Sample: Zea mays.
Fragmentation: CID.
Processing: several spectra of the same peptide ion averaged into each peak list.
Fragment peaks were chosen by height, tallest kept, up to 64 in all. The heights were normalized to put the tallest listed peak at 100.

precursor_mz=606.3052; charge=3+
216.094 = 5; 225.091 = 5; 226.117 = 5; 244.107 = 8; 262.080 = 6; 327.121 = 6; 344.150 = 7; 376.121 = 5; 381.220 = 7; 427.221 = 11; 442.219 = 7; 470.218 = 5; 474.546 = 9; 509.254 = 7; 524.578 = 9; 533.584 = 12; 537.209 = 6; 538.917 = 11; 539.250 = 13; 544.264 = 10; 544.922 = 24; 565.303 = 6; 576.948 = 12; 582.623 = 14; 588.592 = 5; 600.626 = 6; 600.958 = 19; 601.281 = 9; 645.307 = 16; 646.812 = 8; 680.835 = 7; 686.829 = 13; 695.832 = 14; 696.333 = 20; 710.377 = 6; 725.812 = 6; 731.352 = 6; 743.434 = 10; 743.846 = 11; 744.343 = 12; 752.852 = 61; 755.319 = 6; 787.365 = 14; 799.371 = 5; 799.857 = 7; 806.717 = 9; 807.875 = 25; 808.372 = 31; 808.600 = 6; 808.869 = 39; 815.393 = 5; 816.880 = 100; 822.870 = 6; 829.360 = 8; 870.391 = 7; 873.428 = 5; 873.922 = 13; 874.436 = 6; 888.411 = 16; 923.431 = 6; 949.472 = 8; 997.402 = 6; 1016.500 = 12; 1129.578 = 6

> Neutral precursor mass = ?
1815.894 Da, which is the difference m/z − 1.00728 multiplied by 3.

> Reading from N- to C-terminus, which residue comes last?
Lysine, symbol K.

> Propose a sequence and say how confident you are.
ALQNTC[Carbamidomethyl]LKTWGGQPDK, 99%

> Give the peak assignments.
816.880 y_14++ | 752.852 y_13++ | 808.869 y_14-NH3++ M+1 | 808.372 y_14-NH3++ | 807.875 y_14-H2O++ | 544.922 y_14+++ | 696.333 y_12++ M+1 | 888.411 y_8 | 645.307 y_11++ | 582.623 y_15+++ | 695.832 y_12++ | 787.365 y_7 | 686.829 y_12-H2O++ | 1016.500 y_9 | 744.343 y_13-NH3++ | 743.846 y_13-H2O++ | 427.221 b_4 | 544.264 y_5 | 601.281 y_6 | 244.107 internal WG | 870.391 y_8-H2O | 344.150 internal QNT | 600.626 precursor-NH3+++ | 262.080 internal TC[Carbamidomethyl] | 565.303 y_10++ | 1129.578 y_10 | 216.094 internal NT | 226.117 internal QP | 376.121 internal NTC[Carbamidomethyl] | 873.428 y_15++ | 470.218 y_4-NH3